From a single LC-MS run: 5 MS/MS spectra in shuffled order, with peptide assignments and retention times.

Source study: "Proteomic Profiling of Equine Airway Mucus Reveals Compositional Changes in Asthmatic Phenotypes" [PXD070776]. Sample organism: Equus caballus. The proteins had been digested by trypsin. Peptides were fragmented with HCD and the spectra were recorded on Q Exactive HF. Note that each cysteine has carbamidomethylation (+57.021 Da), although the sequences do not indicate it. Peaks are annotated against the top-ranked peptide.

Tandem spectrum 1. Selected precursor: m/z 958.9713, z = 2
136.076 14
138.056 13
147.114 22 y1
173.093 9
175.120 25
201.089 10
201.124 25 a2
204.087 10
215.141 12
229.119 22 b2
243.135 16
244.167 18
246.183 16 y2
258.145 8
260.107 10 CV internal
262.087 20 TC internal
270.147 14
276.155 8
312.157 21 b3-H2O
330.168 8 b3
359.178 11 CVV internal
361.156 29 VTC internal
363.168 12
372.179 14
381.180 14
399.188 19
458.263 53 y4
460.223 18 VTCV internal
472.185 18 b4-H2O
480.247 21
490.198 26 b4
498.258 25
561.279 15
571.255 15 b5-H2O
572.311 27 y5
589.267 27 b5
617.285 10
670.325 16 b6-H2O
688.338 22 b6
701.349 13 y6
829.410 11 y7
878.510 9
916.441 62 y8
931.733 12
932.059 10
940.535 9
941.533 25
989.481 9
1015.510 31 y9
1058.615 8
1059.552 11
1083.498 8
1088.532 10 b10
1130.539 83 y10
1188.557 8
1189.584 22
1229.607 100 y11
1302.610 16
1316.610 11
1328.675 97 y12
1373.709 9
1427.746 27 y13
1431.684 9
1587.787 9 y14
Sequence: EVTCVVVDVSQENPDVK [secure]
Eluted at 30.1 min

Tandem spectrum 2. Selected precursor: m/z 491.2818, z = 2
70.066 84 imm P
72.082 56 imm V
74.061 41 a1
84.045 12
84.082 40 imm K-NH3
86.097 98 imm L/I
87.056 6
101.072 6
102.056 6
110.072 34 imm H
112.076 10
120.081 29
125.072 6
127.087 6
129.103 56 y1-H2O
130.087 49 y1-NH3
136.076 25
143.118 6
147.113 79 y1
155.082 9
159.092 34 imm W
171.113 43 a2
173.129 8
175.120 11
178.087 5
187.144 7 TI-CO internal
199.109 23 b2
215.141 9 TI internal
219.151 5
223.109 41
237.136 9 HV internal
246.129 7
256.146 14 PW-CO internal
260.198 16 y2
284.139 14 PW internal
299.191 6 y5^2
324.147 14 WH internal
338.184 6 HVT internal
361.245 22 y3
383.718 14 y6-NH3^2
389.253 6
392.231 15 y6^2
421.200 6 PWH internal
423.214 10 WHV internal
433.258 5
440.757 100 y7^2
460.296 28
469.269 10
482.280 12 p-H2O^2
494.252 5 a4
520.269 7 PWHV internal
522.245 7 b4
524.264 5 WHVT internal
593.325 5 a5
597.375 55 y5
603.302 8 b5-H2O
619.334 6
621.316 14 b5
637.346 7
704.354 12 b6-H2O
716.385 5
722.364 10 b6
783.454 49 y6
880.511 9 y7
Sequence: TPWHVTIK [secure]
Eluted at 22.5 min

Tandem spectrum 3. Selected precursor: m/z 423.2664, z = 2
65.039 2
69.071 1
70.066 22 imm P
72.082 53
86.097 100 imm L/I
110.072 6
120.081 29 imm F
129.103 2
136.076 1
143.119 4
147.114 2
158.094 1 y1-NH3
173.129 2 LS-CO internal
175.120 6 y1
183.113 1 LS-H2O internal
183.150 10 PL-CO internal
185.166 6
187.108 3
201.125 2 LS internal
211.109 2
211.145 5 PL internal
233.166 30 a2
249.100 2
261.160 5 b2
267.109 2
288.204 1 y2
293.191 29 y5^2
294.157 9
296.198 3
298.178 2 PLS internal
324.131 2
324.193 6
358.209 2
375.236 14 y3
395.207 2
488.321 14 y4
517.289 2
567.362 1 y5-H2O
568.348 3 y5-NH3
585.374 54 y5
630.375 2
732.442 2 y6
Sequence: IFPLSLR [secure]
Eluted at 35.0 min

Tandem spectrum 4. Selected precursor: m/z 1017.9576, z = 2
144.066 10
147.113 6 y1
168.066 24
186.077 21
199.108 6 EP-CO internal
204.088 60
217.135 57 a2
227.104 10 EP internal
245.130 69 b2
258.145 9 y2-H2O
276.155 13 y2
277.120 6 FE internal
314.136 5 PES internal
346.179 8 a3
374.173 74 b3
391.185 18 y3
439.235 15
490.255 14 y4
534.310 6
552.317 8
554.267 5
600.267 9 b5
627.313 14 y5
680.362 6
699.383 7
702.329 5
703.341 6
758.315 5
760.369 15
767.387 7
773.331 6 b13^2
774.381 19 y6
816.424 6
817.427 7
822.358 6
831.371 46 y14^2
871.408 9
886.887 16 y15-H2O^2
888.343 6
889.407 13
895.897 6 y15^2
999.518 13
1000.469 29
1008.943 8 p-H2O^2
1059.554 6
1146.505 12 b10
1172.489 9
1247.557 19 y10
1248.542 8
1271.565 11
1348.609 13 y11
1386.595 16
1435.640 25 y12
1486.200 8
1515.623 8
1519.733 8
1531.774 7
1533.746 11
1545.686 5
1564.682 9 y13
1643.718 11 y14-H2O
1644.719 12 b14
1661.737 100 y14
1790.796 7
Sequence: PFEPESTTEQDFHVDEK [secure]
Eluted at 25.7 min

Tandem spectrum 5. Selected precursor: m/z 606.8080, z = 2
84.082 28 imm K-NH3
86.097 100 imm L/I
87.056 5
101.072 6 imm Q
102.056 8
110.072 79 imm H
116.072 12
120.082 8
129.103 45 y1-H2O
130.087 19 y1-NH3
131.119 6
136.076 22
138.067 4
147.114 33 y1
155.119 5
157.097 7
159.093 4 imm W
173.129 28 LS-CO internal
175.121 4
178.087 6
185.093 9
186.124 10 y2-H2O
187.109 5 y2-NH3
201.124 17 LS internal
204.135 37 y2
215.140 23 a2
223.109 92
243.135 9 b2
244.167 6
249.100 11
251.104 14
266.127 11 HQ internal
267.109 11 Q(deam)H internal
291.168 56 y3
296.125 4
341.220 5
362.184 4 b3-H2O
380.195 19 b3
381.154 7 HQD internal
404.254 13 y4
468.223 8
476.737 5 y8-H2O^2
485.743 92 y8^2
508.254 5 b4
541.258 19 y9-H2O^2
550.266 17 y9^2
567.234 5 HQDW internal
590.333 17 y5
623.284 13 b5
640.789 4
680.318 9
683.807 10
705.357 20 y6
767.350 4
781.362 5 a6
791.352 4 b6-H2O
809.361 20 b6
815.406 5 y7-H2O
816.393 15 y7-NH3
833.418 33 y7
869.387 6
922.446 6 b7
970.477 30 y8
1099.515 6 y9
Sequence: IQ(deam)HQDWLSGK [secure]
Eluted at 21.3 min